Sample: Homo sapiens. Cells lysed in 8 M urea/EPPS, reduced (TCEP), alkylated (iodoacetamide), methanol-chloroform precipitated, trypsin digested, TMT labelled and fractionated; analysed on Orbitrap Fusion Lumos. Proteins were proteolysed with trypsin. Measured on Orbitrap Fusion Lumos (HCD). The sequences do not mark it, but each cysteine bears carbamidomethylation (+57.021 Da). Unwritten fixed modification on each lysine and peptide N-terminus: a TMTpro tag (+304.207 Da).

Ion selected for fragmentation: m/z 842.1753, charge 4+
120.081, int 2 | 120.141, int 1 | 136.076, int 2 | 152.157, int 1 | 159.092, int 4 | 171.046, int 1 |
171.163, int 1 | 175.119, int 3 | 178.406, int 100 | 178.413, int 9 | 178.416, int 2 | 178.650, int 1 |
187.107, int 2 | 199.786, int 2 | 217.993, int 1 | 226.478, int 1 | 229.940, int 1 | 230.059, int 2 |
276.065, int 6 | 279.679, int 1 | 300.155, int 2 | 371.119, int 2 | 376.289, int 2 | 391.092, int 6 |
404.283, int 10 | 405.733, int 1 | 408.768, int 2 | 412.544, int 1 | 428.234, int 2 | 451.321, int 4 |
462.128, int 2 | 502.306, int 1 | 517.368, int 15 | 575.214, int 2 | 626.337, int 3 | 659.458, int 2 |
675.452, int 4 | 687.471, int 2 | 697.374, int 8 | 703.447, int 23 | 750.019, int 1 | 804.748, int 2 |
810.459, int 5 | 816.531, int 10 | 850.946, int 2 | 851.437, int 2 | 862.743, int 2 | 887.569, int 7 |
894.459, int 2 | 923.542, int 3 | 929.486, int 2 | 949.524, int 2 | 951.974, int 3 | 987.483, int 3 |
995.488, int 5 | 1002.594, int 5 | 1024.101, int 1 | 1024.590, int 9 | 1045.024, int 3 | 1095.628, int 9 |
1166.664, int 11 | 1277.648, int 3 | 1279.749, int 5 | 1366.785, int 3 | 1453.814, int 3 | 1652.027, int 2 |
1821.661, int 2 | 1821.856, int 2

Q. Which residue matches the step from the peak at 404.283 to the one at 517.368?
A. The gap is 113.085, which matches leucine or isoleucine (L/I), residue mass 113.084.

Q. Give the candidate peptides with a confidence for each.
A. VLWLADCDVSDSSCSSLAATLLANHSLR
Estimated probability: 0.99

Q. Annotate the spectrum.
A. 175.119 (y1); 626.337 (y5); 697.374 (y6); 810.459 (y7); 405.733 (y7++); 923.542 (y8); 1024.590 (y9); 1095.628 (y10); 1166.664 (y11); 1279.749 (y12); 1366.785 (y13); 1453.814 (y14); 850.946 (y16++); 894.459 (y17++); 951.974 (y18++); 995.488 (y19++); 1045.024 (y20++); 404.283 (b1); 517.368 (b2); 703.447 (b3); 816.531 (b4); 887.569 (b5); 1002.594 (b6); 1277.648 (b8); 376.289 (a1); 675.452 (a3); 187.107 (int(VS)); 276.065 (int(DC)); 300.155 (int(LAD)); 391.092 (int(DCD)); 462.128 (int(ADCD)); 159.092 (imm(W))

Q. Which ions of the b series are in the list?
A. b1, b2, b3, b4, b5, b6 and b8.

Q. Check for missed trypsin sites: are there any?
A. The peptide contains none.

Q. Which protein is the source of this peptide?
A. Ribonuclease inhibitor (RNH1, P13489), residues 374 to 401.

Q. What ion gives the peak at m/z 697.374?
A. At m/z 697.374 the ion is y6, which denotes the last 6 residues (ANHSLR), charge 1+.